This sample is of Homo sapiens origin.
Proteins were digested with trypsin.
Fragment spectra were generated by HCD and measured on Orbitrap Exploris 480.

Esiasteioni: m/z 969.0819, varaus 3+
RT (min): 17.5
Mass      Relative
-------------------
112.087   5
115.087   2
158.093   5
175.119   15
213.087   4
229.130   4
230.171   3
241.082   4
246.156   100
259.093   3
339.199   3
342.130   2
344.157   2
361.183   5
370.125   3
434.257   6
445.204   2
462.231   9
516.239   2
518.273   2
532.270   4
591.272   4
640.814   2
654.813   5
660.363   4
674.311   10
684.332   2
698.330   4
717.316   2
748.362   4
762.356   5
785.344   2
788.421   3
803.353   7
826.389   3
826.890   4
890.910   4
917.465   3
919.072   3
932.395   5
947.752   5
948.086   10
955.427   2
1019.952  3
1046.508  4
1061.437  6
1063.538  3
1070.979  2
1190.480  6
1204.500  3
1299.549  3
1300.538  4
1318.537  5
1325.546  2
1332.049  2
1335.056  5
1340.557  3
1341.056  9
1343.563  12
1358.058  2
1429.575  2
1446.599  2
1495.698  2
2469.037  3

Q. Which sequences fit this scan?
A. [+304.2071]-ESRQEEMNSQQEEEEM[+15.9949]ETDAR, firm, 99%

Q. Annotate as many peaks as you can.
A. 112.09 = imm R-NH3, 158.09 = y1-NH3, 175.12 = y1, 229.13 = y2-NH3, 241.08 = internal EE-H2O, 246.16 = y2, 259.09 = internal EE, 339.20 = b3^2+, 344.16 = y3-NH3, 361.18 = y3, 434.26 = b1, 445.20 = y4-NH3, 462.23 = y4, 532.27 = b6^2+, 591.27 = y5, 654.81 = b8^2+, 660.36 = b3-NH3, 674.31 = y6-CH4SO, 698.33 = b9^2+, 762.36 = b10^2+, 788.42 = b4-NH3, 803.35 = y7-CH4SO, 826.39 = b11^2+, 826.89 = b11^2+ iso1, 890.91 = b12^2+, 917.47 = b5-NH3, 932.40 = y8-CH4SO, 947.75 = precursor-CH4SO^3+, 948.09 = precursor-CH4SO^3+ iso1, 955.43 = b13^2+, 1019.95 = b14^2+, 1046.51 = b6-NH3, 1061.44 = y9-CH4SO, 1063.54 = b6, 1190.48 = y10-CH4SO, 1318.54 = y11-CH4SO, 1446.60 = y12-CH4SO